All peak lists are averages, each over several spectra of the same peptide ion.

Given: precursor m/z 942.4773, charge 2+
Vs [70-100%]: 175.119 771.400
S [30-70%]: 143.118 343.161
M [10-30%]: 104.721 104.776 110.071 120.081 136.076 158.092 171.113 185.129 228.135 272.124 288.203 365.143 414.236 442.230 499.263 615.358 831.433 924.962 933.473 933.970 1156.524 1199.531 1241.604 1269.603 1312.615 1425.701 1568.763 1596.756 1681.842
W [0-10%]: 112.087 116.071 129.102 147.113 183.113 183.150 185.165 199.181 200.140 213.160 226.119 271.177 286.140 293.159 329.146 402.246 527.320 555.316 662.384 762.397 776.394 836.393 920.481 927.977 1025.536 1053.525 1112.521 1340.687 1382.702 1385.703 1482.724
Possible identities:
1. GLGDVLISFESEVNNIR plus a sodium ion in place of a proton (+21.982 Da), site not determined - firm, 99%
Source protein: Thiosulfate-binding protein (cysP, P16700); Location: 209-225; Protein's organism: Escherichia coli
Explained peaks: 175.119 y1 | 288.203 y2 | 402.246 y3 | 615.358 y5 | 831.433 y7 | 771.400 y13(2+) | 171.113 b2 | 228.135 b3 | 343.161 b4 | 442.230 b5 | 555.316 b6 | 1053.525 b10 | 1269.603 b12 | 1482.724 b14 | 1596.756 b15 | 158.092 y1-NH3 | 271.177 y2-NH3 | 499.263 y4-NH3 | 1199.531 y10-NH3 | 1312.615 y11-NH3 | 1425.701 y12-NH3 | 762.397 y13-H2O(2+) | 143.118 a2 | 200.140 a3 | 414.236 a5 | 527.320 a6 | 1025.536 a10 | 1241.604 a12 | 1568.763 a15 | 933.473 precursor-H2O(2+) | 933.970 precursor-NH3(2+) | 185.165 int VL-CO | 213.160 int VL | 272.124 int GDV | 286.140 int LGD | 112.087 immonium R-NH3 | 120.081 immonium F

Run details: Organism of origin: Escherichia coli. Fragmentation method: HCD.